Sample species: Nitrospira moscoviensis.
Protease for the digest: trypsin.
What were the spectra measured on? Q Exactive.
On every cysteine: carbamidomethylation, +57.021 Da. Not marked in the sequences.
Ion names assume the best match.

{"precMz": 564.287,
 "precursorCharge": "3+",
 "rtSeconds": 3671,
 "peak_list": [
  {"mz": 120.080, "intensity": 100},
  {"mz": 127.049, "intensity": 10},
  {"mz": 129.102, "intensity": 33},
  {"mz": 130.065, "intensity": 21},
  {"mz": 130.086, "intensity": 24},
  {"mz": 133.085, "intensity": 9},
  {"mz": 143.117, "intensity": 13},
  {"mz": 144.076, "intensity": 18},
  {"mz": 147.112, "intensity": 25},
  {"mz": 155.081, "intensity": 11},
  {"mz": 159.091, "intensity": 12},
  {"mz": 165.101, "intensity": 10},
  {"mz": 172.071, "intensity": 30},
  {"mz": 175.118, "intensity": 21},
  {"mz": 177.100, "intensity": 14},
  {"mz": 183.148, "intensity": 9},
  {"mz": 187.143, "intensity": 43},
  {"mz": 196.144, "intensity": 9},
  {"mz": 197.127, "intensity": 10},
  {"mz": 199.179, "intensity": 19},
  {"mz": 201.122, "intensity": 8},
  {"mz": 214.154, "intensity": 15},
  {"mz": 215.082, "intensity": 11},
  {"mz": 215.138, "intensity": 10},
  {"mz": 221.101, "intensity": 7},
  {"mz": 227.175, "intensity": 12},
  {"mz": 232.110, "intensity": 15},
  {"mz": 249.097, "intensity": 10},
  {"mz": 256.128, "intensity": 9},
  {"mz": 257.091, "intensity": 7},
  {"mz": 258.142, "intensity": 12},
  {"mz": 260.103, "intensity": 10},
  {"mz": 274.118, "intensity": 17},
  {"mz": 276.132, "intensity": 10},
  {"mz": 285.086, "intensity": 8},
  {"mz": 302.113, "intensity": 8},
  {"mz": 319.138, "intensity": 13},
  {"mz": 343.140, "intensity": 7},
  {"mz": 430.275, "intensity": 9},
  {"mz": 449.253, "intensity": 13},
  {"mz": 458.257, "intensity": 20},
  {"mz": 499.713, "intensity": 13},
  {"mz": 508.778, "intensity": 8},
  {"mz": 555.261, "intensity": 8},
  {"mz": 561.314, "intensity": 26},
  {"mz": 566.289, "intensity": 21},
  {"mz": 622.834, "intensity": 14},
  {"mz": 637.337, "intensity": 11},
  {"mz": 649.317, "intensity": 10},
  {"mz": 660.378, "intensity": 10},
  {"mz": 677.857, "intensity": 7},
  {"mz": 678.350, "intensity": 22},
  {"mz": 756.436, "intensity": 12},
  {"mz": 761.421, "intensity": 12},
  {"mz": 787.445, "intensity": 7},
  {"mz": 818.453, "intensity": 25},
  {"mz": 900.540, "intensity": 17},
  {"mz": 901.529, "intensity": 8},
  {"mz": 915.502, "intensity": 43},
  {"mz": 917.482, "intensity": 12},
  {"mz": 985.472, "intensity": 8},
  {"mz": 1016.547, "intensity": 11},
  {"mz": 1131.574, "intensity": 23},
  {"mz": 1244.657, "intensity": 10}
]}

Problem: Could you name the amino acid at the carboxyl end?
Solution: K (lysine).

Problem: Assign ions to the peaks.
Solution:
m/z 120.080: immonium F
m/z 129.102: y1-H2O
m/z 172.071: b2
m/z 147.112: y1
m/z 130.086: y1-NH3
m/z 1131.574: y9
m/z 678.350: y11-NH3(2+)
m/z 566.289: y9(2+)
m/z 144.076: a2
m/z 622.834: y10(2+)
m/z 319.138: b3
m/z 159.091: immonium W
m/z 917.482: y7
m/z 258.142: y2-H2O
m/z 1016.547: y8
m/z 1244.657: y10
m/z 302.113: b3-NH3
m/z 508.778: y8(2+)
m/z 677.857: y11-H2O(2+)

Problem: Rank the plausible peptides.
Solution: NGFQIDVTRPTWEK (prob. 0.99)

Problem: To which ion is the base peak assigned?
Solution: The m/z 120.080 peak is immonium F, meaning the immonium ion of phenylalanine.

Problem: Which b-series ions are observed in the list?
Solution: b2 and b3.

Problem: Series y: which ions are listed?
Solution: y1, y7, y8, y9 and y10.

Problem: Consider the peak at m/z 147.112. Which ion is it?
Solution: Ion: y1. m/z: 147.112. Corresponds to the last residue (K), charge 1+.